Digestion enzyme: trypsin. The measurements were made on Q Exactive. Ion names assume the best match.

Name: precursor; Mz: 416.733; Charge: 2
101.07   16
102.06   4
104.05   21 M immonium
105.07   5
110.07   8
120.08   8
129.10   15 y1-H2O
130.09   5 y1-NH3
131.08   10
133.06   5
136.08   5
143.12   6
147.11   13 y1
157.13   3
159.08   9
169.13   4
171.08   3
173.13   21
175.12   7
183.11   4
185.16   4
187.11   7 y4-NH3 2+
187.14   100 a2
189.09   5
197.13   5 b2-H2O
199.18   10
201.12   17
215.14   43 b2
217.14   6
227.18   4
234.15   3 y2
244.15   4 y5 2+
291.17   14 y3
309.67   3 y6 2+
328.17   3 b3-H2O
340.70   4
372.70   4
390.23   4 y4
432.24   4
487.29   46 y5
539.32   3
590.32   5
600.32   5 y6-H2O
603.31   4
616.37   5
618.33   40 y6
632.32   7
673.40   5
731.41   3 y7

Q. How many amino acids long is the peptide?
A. Peptide length = 8 residues.

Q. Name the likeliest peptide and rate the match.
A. {"TLMPVGSK": "99%"}

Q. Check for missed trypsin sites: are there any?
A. Zero missed sites.

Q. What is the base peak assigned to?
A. You are looking at a2 at m/z 187.14, which corresponds to the first 2 residues (TL), charge 1+, minus CO.